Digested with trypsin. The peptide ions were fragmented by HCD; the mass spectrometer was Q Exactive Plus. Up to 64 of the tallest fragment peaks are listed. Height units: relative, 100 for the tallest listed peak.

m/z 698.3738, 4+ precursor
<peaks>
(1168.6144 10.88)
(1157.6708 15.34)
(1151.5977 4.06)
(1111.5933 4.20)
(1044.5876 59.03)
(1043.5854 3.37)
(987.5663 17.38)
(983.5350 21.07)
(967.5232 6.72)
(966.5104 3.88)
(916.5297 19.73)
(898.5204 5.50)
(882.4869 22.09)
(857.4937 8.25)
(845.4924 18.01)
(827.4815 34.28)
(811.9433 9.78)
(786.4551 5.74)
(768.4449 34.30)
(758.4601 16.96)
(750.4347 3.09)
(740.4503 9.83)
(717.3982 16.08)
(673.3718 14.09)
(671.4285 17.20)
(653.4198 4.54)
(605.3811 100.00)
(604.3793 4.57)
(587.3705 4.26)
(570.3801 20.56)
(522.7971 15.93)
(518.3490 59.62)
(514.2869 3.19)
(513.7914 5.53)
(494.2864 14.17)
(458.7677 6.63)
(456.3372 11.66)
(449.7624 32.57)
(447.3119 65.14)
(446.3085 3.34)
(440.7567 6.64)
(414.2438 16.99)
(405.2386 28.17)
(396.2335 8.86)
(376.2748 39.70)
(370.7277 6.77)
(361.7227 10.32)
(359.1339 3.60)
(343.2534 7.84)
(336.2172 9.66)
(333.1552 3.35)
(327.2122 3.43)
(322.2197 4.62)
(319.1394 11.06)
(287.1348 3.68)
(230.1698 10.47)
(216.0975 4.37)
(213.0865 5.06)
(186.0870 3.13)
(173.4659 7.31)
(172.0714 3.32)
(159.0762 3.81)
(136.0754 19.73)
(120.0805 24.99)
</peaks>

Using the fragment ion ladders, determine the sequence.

For the precursor at m/z 698.3738 in charge state 4+, the neutral mass is 2789.466 Da.

y series, C-terminal end first, starting from the mass of water plus a proton (19.018):
y1 376.2748: +357.2570 = K(+229.16)
y2 447.3119: +71.0371 = A
y3 518.3490: +71.0371 = A
y4 605.3811: +87.0321 = S
y5 768.4449: +163.0638 = Y
y6 882.4869: +114.0420 = N
y7 983.5350: +101.0481 = T
y8 1111.5933: +128.0583 = Q
y9 1168.6144: +57.0211 = G
Mass difference, last y ion to MH+: 1621.86 = a gap of unknown composition

b ions in order from the N-terminus, measured from a proton (1.007):
b1 343.2534: +342.2461 = L/I with the terminal +229.16
b2 456.3372: +113.0838 = L/I
b3 570.3801: +114.0429 = N
b4 671.4285: +101.0484 = T
b5 758.4601: +87.0316 = S
b6 845.4924: +87.0323 = S
b7 916.5297: +71.0373 = A
b8 987.5663: +71.0366 = A
b9 1044.5876: +57.0213 = G
b10 1157.6708: +113.0832 = L/I

The complement of y 1168.6144 lies 465.20 from b 1157.6708: a gap of unknown composition

Putting the steps together: [+229.1629]-LLNTSSAAGL[gap 465.20]GQTNYSAAK[+229.1629]. This is not a full sequence. Mass does not tell L from I, so L stands for either.

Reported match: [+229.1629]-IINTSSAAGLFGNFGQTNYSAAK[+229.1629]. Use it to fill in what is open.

FGNF weighs 465.201, for the gap of 465.20.
The peptide's calculated mass is 2789.475 Da.

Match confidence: 0.99
Assignments: 605.38 is y4, 447.31 is y2, 518.35 is y3, 1044.59 is b9, 376.27 is y1, 768.44 is y5, 827.48 is b6-H2O, 120.08 is Imm-F, 882.49 is y6, 983.54 is y7, 570.38 is b3, 136.08 is Imm-Y, 916.53 is b7, 845.49 is b6, 987.57 is b8, 671.43 is b4, 758.46 is b5, 1157.67 is b10, 456.34 is b2, 319.14 is int FGN, 1168.61 is y9, 230.17 is intact tag, 740.45 is b5-H2O, 343.25 is b1, 898.52 is b7-H2O, 653.42 is b4-H2O, 216.10 is int NT, 587.37 is y4-H2O, 1111.59 is y8, 1151.60 is y9-NH3, 966.51 is y7-NH3, 159.08 is int SA, 287.13 is int GQT, 333.16 is int FGQ, 172.07 is int GN, 186.09 is int GQ, 750.43 is y5-H2O